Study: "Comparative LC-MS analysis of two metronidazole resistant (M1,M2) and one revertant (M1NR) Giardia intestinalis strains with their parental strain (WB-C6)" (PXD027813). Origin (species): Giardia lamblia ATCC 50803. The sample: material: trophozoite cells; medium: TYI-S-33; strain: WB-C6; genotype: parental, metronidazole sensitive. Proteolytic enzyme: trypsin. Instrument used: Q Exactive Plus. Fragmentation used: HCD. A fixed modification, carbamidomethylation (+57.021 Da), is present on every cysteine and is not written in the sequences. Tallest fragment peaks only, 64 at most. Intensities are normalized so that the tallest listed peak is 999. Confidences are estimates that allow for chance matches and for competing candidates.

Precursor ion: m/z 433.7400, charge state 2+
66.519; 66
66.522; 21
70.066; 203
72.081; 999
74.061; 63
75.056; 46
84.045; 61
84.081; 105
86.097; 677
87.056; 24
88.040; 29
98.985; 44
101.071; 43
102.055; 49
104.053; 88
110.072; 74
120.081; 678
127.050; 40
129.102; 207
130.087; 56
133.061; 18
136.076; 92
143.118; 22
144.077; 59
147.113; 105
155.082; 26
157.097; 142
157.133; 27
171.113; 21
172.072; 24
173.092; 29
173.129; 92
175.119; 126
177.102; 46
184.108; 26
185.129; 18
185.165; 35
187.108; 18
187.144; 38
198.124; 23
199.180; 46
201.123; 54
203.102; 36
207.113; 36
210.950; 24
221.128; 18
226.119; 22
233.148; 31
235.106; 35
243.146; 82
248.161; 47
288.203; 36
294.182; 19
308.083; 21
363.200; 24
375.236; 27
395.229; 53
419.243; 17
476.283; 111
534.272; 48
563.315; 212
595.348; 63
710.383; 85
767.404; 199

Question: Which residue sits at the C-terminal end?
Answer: Residue: arginine (R).

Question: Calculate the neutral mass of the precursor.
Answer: The m/z less the proton mass (1.00728), all multiplied by 2, is 865.465 Da.

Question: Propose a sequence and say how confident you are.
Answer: VGFSTSLR [99%]

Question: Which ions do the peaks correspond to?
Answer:
  175.119 y1
  288.203 y2
  375.236 y3
  476.283 y4
  563.315 y5
  710.383 y6
  767.404 y7
  157.097 b2
  129.102 a2
  173.129 internal SL-CO
  201.123 internal SL
  207.113 internal FS-CO
  235.106 internal FS
  72.081 imm(V)
  74.061 imm(T)
  86.097 imm(L/I)
  120.081 imm(F)

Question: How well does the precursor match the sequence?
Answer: Error in ppm: -0.4 (calculated m/z 433.7402).

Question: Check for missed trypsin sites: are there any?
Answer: Count: 0.

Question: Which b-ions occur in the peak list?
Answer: b2.

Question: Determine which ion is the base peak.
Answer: m/z 72.081 is identified as imm(V), representing the immonium ion of valine.